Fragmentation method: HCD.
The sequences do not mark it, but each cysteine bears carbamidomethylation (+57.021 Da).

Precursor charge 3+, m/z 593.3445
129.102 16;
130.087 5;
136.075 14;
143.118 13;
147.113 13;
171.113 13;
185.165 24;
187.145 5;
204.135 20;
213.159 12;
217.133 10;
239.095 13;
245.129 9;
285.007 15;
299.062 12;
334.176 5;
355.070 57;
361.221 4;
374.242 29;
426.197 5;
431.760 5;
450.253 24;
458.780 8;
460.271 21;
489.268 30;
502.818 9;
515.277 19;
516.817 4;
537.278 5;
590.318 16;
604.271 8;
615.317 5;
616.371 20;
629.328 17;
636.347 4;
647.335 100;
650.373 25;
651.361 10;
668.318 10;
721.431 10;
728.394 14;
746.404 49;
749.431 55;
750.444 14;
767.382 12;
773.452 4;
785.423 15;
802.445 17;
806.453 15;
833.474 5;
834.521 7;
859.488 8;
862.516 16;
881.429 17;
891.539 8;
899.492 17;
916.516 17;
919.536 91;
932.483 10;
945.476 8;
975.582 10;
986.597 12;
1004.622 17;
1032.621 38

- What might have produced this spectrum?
  IPRPGEVLGLVGTN[+0.9840]GIGK - 99%

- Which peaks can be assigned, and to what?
  129.10 (y1-H2O) | 130.09 (y1-NH3) | 143.12 (internal LG-CO) | 147.11 (y1) | 171.11 (internal LG) | 185.17 (internal VL-CO) | 204.14 (y2) | 213.16 (internal VL) | 374.24 (y4) | 431.76 (b8++) | 460.27 (b9++) | 489.27 (y5) | 516.82 (b10++) | 537.28 (internal PRPGE) | 590.32 (y6) | 629.33 (y7-H2O) | 636.35 (internal PRPGEV) | 647.34 (y7) | 728.39 (y8-H2O) | 746.40 (y8) | 749.43 (b7) | 834.52 (a8) | 859.49 (y9) | 862.52 (b8) | 891.54 (a9) | 899.49 (y10-NH3) | 916.52 (y10) | 919.54 (b9) | 1004.62 (a10) | 1032.62 (b10)

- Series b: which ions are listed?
  b7, b8, b9 and b10.

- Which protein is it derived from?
  ATP-binding cassette sub-family E member 1 (ABCE1, P61221), residues 99 to 116.

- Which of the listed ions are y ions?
  y1, y2, y4, y5, y6, y7, y8, y9 and y10.

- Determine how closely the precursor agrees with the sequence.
  The error is +1.1 ppm relative to the theoretical m/z of 593.3439.